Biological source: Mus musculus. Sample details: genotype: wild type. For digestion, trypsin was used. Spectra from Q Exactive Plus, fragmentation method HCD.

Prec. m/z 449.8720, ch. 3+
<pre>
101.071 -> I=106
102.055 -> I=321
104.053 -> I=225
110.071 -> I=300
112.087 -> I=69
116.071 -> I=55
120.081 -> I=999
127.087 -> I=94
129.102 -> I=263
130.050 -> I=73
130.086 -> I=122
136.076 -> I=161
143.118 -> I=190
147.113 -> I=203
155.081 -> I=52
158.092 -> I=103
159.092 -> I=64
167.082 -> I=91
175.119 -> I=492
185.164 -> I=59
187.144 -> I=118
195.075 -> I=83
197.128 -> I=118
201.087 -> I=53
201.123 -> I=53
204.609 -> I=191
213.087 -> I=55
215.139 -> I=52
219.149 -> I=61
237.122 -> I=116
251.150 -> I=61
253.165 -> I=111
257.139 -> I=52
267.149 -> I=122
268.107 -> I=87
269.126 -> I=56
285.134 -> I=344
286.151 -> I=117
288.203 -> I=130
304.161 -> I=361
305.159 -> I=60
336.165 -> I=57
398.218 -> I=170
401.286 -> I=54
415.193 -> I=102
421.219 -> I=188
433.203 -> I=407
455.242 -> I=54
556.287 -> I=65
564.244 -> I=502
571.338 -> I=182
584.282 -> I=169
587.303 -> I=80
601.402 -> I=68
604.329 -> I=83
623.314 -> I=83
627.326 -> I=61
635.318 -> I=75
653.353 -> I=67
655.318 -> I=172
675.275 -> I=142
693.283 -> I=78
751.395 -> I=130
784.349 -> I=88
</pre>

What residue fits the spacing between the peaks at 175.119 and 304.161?
A residue mass of 129.043, that of glutamate (E), matches the observed gap of 129.042.

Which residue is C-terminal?
Arginine, symbol R.

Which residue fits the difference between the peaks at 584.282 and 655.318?
The residue mass of alanine (A) is 71.037, which matches the gap of 71.036.

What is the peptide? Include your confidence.
FHLGEAEMEER (99%)

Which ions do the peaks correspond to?
- 175.119: y(1)
- 304.161: y(2)
- 433.203: y(3)
- 564.244: y(4)
- 693.283: y(5)
- 285.134: b(2)
- 398.218: b(3)
- 455.242: b(4)
- 584.282: b(5)
- 655.318: b(6)
- 158.092: y(1)-NH3
- 286.151: y(2)-H2O
- 415.193: y(3)-H2O
- 675.275: y(5)-H2O
- 257.139: a(2)
- 556.287: a(5)
- 627.326: a(6)
- 201.087: int(EA)
- 251.150: int(HL)
- 102.055: immonium E
- 104.053: immonium M
- 110.071: immonium H
- 112.087: immonium R-NH3
- 120.081: immonium F

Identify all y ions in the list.
y1, y2, y3, y4 and y5.

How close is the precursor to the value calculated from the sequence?
Calculation gives m/z 449.8714, hence an error of +1.2 ppm.

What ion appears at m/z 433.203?
m/z: 433.203 | Ion: y(3) | Description: the last 3 residues (EER), charge 1+

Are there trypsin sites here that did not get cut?
Zero missed sites.